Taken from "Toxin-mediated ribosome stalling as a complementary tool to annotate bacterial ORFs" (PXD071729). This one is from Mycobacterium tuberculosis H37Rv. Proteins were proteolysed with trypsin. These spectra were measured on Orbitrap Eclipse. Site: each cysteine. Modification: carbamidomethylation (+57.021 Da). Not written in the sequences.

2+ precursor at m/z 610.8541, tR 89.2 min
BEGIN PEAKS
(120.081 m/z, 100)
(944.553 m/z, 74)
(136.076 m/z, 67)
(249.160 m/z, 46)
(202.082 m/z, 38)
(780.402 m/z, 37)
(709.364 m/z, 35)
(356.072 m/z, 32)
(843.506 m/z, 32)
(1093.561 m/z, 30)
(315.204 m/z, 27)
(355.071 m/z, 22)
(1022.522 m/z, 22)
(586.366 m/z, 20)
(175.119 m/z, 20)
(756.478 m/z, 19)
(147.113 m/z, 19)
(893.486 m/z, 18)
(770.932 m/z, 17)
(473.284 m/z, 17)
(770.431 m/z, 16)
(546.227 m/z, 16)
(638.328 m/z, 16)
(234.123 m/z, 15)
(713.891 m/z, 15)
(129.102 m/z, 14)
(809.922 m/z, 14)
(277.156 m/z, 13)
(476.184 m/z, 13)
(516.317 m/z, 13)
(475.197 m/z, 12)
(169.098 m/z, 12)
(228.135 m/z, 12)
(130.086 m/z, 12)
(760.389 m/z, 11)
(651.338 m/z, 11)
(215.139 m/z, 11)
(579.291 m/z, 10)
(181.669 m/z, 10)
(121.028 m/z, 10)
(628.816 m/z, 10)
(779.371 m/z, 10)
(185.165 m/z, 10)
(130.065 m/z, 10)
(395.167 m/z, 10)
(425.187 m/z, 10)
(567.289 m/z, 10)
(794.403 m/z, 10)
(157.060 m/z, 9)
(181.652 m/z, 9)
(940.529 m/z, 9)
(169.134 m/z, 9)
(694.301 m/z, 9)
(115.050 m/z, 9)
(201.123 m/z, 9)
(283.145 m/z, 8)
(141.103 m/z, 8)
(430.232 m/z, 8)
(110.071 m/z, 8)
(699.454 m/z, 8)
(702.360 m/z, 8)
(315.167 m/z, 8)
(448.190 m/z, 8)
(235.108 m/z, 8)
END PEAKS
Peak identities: y1 +R 175.119; y4 +GLQ 473.284; y5 +L 586.366; y6 +L 699.454; y7 +G 756.478; y8 +S 843.506; y9 +T 944.553; b2 +YL 277.156; a2 249.160; Imm-Y 136.076
Putative IDs:
#1 YLTSGLLGLQR - firm
PTMs: none | Monoisotopic mass: 1219.6925 Da | Matched intensity: 27% | Species: Mycobacterium tuberculosis | Neutral mass: 1219.694 Da | Stretches of unproven order: Y1-L2, G8-Q10
Probable second peptide in the scan: SNLNFYAELAAAHDPAK/3 at m/z 611.30, with y1 147.113; b2 202.082; b3 315.167; y3 315.204; y4 430.232; y5 567.289; y6 638.328; y7 709.364; y8 780.402; y9 893.486; y10 1022.522; y11 1093.561